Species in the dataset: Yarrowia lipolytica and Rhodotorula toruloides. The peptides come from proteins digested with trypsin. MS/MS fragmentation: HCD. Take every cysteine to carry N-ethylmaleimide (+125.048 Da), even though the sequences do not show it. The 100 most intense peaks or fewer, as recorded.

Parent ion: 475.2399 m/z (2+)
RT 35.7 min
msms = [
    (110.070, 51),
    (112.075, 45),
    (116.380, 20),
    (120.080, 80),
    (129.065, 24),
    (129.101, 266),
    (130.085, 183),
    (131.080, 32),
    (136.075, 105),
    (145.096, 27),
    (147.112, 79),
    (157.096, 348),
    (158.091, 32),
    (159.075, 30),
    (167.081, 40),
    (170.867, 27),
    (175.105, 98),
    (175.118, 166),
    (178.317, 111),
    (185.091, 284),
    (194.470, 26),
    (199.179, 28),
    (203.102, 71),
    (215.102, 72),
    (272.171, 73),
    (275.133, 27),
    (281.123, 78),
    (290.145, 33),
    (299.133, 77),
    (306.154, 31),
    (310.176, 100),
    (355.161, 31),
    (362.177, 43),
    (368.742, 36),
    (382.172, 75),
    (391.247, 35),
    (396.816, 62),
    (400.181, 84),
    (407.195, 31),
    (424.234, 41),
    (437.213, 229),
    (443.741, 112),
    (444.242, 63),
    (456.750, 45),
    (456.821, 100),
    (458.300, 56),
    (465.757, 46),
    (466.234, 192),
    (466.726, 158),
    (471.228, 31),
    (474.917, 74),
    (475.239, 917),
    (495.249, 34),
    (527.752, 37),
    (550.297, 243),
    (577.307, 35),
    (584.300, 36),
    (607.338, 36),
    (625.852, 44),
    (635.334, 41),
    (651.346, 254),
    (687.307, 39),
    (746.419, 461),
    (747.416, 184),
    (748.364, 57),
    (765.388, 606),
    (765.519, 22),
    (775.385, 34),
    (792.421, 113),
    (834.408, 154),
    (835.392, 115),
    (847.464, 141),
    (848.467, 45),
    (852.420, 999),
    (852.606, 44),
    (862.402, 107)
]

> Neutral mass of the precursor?
948.465 Da, found by subtracting 1.00728 from the m/z and multiplying the difference by 2.

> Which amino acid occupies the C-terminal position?
R (arginine).

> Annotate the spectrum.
{"120.080": "imm F", "157.096": "a2", "158.091": "y1-NH3", "167.081": "b2-H2O", "175.118": "y1", "185.091": "b2", "281.123": "b3-H2O", "290.145": "y2", "299.133": "b3", "382.172": "b4-H2O", "400.181": "b4", "437.213": "y3", "466.234": "prec-H2O++", "466.726": "prec-NH3++", "475.239": "prec++", "550.297": "y4", "651.346": "y5", "748.364": "y6-NH3", "765.388": "y6", "834.408": "y7-H2O", "835.392": "y7-NH3", "852.420": "y7"}

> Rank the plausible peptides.
PSNTIFDR (99%)

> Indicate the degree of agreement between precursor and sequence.
Theoretical m/z 475.2405; mass error -1.3 ppm.